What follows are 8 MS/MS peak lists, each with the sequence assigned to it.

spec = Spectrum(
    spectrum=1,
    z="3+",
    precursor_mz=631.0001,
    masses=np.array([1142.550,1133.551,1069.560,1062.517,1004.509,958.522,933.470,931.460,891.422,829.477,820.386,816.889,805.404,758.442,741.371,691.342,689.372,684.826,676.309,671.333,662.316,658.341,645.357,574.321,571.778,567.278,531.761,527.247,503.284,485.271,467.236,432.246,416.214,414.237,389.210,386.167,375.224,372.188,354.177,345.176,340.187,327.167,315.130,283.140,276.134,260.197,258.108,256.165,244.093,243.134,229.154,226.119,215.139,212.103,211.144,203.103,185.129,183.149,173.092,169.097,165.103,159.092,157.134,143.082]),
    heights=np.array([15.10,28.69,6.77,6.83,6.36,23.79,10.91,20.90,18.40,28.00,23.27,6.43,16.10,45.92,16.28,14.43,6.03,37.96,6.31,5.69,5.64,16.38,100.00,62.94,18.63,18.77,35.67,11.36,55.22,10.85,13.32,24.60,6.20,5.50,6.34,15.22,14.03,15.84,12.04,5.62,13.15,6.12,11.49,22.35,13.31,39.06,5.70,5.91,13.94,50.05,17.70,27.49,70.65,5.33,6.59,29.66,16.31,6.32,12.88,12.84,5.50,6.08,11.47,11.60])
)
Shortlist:
1. IESKEAFQEALAAAGDKL (99%)
Modifications: none; Monoisotopic mass: 1889.9735 Da; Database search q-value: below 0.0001; Protein match: Thioredoxin (Txn, P10639); Location: 5-22; Order not fixed by the main ion series: I1-E2, S3-A6, K17-L18
Labelled peaks: 645.357: y_7 | 215.139: a_2 | 574.321: y_6 | 503.284: y_5 | 243.134: b_2 | 758.442: y_8 | 260.197: y_2 | 531.761: b_9++ | 1133.551: b_10 | 829.477: y_9 | 432.246: y_4 | 958.522: y_10 | 567.278: b_10++ | 658.341: b_6 | 185.129: int AL | 805.404: b_7 | 372.188: int AGDK | 375.224: y_3 | 244.093: int AGD | 467.236: b_8++ | 276.134: int FQ | 143.082: int AA | 315.130: int AAGD | 157.134: int AL-CO | 933.470: b_8 | 485.271: y_5-H2O | 1062.517: b_9 | 1069.560: y_11-NH3 | 416.214: int SKEA | 327.167: int ESK-H2O | 256.165: int ALA | 258.108: int QE | 345.176: int ESK | 414.237: y_4-H2O

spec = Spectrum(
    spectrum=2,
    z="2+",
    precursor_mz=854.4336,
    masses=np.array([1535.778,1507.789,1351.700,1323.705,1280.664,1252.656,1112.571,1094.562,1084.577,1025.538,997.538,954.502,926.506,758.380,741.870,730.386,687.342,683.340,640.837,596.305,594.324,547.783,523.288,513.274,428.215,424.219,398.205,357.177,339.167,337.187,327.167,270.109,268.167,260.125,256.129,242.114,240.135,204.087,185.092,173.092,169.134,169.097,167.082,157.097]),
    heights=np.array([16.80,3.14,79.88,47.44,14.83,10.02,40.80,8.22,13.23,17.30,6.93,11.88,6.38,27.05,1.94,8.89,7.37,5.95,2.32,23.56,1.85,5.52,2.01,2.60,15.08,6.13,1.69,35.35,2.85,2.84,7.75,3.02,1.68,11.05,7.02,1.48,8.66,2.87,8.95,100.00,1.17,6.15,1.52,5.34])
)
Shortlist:
1. AERASTAAPVASPAAPSPG (85%)
2. AEARSTAAPVASPAAPSPG (10%)
3. AERSATAAPVASPAAPSPG (5%)
The order of two neighbouring residues is in doubt.
Modifications: none; Monoisotopic mass: 1706.8588 Da; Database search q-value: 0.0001; Protein match: Synapsin-1 (Syn1, O88935); Location: 51-69; Order not fixed by the main ion series: A1-E2, R3-A7, P9-V10, P13-A14, P18-G19
Labelled peaks for the leading candidate: 173.092: y_2 | 1351.700: b_15 | 1323.705: a_15 | 1112.571: b_12 | 357.177: y_4 | 758.380: b_8 | 596.305: y_7 | 1025.538: b_11 | 1535.778: b_17 | 428.215: y_5 | 1280.664: b_14 | 1084.577: a_12 | 954.502: b_10 | 260.125: y_3 | 185.092: int SP | 730.386: a_8 | 240.135: int AAP | 1094.562: b_12-H2O | 327.167: int ASPA | 687.342: b_7 | 256.129: int ASP | 997.538: a_11 | 926.506: a_10 | 169.097: int AP | 424.219: int PAAPS | 683.340: y_8 | 547.783: b_12-H2O++ | 157.097: int SP-CO | 1507.789: y_17 | 339.167: y_4-H2O | 337.187: int PAAP | 513.274: b_11++ | 640.837: b_14++ | 523.288: int PVASPA | 268.167: int APV | 167.082: int SP-H2O | 242.114: y_3-H2O

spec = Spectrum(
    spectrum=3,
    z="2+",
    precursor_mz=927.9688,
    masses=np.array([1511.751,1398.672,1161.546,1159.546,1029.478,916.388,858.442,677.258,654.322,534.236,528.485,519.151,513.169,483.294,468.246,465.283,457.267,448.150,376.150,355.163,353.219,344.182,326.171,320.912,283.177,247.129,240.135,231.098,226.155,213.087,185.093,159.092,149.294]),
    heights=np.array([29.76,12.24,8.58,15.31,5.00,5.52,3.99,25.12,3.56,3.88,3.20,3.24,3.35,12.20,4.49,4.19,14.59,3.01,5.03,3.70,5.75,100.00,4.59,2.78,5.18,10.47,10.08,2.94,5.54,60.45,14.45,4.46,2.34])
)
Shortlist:
1. GPKSIPDYWDPAALPDL (90%)
Modifications: none; Monoisotopic mass: 1853.9200 Da; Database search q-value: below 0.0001; Protein match: Protein mono-ADP-ribosyltransferase PARP12 (Parp12, Q8BZ20); Location: 490-506; Order not fixed by the main ion series: G1-K3, S4-I5, P6-Y8, W9-D10, P11-A13, D16-L17
Labelled peaks: 344.182: y_3 | 213.087: int PD | 1511.751: b_14 | 677.258: int PDYWD | 1159.546: b_10 | 457.267: y_4 | 185.093: int PD-CO | 1398.672: b_13 | 483.294: b_5 | 247.129: y_2 | 240.135: int PAA | 353.219: int PAAL | 226.155: int PK | 283.177: b_3 | 376.150: int PDY | 326.171: y_3-H2O | 159.092: immonium W | 465.283: b_5-H2O | 858.442: b_8 | 355.163: int DPAA

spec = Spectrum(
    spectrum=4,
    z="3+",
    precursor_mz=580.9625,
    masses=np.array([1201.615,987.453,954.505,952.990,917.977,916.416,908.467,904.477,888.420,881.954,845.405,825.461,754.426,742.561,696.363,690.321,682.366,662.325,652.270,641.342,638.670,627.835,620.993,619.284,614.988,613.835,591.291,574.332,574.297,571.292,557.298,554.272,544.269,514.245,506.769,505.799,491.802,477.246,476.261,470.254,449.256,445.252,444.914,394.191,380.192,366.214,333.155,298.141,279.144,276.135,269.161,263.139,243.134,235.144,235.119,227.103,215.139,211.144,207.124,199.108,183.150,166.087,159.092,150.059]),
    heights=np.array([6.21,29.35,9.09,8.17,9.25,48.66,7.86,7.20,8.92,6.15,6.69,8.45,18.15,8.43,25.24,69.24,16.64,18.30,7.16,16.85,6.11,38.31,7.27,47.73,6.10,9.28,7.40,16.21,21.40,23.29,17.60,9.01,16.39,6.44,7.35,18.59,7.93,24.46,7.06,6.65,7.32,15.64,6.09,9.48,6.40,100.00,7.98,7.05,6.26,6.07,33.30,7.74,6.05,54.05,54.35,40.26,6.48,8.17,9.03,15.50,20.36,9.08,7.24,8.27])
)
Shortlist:
1. GERFEAPEALFQPHL (99%)
Modifications: none; Monoisotopic mass: 1739.8631 Da; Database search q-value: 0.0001; Protein match: Actin-related protein 2 (Actr2, P61161); Location: 256-270; Order not fixed by the main ion series: G1-E5, F11-Q12, H14-L15
Labelled peaks: 366.214: y_3 | 690.321: b_6 | 916.416: b_8 | 619.284: b_5 | 269.161: y_2 | 987.453: b_9 | 477.246: y_4-NH3 | 662.325: a_6 | 754.426: y_6 | 641.342: y_5 | 394.191: b_7++ | 954.505: y_8 | 888.420: a_8 | 825.461: y_7 | 591.291: a_5 | 476.261: y_4-H2O | 298.141: int EAP

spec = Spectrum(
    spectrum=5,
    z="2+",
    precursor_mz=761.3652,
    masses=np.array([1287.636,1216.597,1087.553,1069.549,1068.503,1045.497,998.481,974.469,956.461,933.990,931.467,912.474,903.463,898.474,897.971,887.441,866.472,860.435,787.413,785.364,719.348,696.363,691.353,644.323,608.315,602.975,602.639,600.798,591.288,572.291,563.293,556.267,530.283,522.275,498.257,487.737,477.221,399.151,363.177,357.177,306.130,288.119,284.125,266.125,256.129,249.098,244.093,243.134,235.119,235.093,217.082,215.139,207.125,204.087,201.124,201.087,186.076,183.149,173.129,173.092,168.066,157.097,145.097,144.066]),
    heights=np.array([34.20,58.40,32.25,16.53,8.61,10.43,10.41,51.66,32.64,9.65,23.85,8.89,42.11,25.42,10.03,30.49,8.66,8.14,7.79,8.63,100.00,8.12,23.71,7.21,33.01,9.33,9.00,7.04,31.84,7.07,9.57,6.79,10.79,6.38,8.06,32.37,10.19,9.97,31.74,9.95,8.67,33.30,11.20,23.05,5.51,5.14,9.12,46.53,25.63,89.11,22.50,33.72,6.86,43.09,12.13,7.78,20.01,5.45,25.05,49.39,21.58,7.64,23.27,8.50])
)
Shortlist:
1. LENPHQPASLEATD (99%)
Modifications: none; Monoisotopic mass: 1520.7107 Da; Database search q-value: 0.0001; Protein match: Transient receptor potential cation channel subfamily V member 2 (Trpv2, Q9WTR1); Location: 225-238; Order not fixed by the main ion series: L1-E2, P7-A8, T13-D14
Labelled peaks: 719.348: b_6 | 235.093: y_2 | 1216.597: b_11 | 974.469: b_9 | 173.092: int AT | 243.134: b_2 | 1287.636: b_12 | 215.139: a_2 | 288.119: y_3-H2O | 956.461: b_9-H2O | 487.737: b_9++ | 1087.553: b_10 | 591.288: b_5 | 363.177: int PHQ | 887.441: b_8 | 235.119: int PH | 173.129: int SL-CO | 691.353: a_6 | 145.097: int AT-CO | 266.125: int HQ | 217.082: y_2-H2O | 1069.549: b_10-H2O | 201.124: int SL | 477.221: int NPHQ | 357.177: b_3 | 563.293: a_5 | 244.093: int EN | 306.130: y_3 | 785.364: y_8-H2O | 1068.503: y_10 | 498.257: int PASLE | 201.087: int EA | 644.323: b_12++ | 207.125: int PH-CO | 256.129: int PAS

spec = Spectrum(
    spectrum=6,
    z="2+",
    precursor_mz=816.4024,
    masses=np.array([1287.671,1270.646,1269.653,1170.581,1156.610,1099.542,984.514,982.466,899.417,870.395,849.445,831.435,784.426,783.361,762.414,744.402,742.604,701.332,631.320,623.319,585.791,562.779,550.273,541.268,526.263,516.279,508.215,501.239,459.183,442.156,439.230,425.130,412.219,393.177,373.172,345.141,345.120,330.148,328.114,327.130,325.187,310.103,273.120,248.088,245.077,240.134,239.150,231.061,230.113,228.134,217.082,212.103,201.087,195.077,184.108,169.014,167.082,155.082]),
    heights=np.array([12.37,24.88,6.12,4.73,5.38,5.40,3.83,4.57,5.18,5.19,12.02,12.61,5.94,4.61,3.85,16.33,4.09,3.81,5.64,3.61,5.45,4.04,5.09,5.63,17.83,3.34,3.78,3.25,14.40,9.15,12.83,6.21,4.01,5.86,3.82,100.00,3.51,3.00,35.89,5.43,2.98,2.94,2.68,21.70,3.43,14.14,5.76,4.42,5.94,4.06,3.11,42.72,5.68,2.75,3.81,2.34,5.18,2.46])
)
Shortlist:
1. QKTQYISPNLNPND (90%)
Modifications: none; Monoisotopic mass: 1630.7951 Da; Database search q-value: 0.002; Protein match: Telomerase protein component 1 (Tep1, P97499); Location: 826-839; Order not fixed by the main ion series: Q1-I6, P8-L10, N13-D14
Labelled peaks: 345.141: y_3 | 212.103: int PN | 328.114: y_3-NH3 | 1270.646: b_11-NH3 | 248.088: y_2 | 744.402: b_6-H2O | 459.183: y_4 | 240.134: b_2-NH3 | 439.230: int PNLN | 831.435: b_7-H2O | 1287.671: b_11 | 849.445: b_7 | 442.156: y_4-NH3 | 1269.653: b_11-H2O | 230.113: int TQ | 393.177: int TQY | 239.150: b_2-H2O | 631.320: b_5-H2O | 327.130: y_3-H2O | 1156.610: b_10-NH3 | 870.395: y_8 | 783.361: y_7 | 231.061: y_2-NH3 | 228.134: int NL | 412.219: int ISPN | 762.414: b_6 | 184.108: int PN-CO | 325.187: int PNL

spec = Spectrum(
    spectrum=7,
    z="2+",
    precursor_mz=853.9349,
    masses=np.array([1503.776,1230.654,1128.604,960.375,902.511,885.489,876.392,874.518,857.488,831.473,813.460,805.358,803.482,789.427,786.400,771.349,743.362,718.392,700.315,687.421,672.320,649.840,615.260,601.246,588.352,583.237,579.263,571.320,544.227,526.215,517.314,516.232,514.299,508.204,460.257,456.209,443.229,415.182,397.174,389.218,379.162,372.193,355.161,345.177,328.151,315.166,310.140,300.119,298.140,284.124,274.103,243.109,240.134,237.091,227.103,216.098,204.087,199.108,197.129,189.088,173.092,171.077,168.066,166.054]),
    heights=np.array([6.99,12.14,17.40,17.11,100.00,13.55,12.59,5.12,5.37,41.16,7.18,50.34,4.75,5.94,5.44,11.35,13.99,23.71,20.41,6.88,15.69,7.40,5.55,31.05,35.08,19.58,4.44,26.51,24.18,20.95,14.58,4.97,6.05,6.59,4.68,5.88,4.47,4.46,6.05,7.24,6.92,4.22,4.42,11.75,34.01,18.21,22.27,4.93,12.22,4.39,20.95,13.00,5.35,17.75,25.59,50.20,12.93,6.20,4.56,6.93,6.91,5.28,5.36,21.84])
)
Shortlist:
1. TNVKQFIAPETSEGVS (90%)
Modifications: none; Monoisotopic mass: 1705.8523 Da; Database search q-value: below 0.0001; Protein match: D-glucuronyl C5-epimerase (Glce, Q9EPS3); Location: 269-284; Order not fixed by the main ion series: T1-N2, K4-Q5, P9-E10, T11-S16
Labelled peaks: 902.511: b_8 | 805.358: y_8 | 216.098: b_2 | 831.473: b_7 | 328.151: int PET | 601.246: int PETSEG | 571.320: b_5 | 227.103: int PE | 544.227: int PETSE | 718.392: b_6 | 310.140: int PET-H2O | 274.103: int SEG | 315.166: b_3 | 1128.604: b_10 | 517.314: int KQFI | 743.362: b_14-NH3++ | 885.489: b_8-NH3 | 876.392: y_9 | 298.140: b_3-NH3 | 649.840: b_12-H2O++ | 389.218: int QFI | 813.460: b_7-H2O | 189.088: int TS | 199.108: int PE-CO | 171.077: int TS-H2O | 874.518: a_8 | 803.482: a_7 | 460.257: int QFIA | 415.182: int PETS | 579.263: y_6

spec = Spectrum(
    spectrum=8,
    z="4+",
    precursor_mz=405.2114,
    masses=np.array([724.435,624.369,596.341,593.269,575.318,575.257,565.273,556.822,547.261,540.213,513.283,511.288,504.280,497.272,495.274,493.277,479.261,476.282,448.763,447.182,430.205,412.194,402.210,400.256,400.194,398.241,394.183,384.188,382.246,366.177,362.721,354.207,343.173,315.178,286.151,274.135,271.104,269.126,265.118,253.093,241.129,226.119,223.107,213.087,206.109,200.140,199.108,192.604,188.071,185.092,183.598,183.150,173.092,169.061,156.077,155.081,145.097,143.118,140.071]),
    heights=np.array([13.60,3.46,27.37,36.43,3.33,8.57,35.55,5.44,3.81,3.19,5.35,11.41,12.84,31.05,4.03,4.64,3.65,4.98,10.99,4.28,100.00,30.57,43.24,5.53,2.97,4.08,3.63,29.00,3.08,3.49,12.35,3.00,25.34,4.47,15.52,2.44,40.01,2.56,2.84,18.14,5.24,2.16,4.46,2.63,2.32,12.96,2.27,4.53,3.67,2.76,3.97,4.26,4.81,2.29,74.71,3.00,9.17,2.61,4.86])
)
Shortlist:
1. REGSYETAKVLLDH (99%)
Modifications: none; Monoisotopic mass: 1616.8158 Da; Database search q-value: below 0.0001; Protein match: Neurogenic locus notch homolog protein 1 (Notch1, Q01705); Location: 2060-2073; Order not fixed by the main ion series: R1-E2
Labelled peaks: 430.205: b_4 | 156.077: y_1 | 402.210: a_4 | 271.104: y_2 | 593.269: b_5 | 565.273: a_5 | 497.272: y_4 | 412.194: b_4-H2O | 384.188: y_3 | 596.341: y_5 | 343.173: b_3 | 253.093: y_2-H2O | 286.151: b_2 | 724.435: y_6 | 200.140: int AK | 504.280: y_9-H2O++ | 362.721: y_6++ | 448.763: y_8++ | 145.097: int TA-CO | 575.257: b_5-H2O | 400.256: int TAKV | 513.283: y_9++ | 173.092: int TA | 315.178: a_3 | 398.241: y_7++ | 479.261: y_4-H2O | 366.177: y_3-H2O | 155.081: int TA-H2O | 354.207: y_6-NH3++ | 269.126: b_2-NH3

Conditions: Sample preparation did not include digestion with a protease. Source instrument: Q Exactive.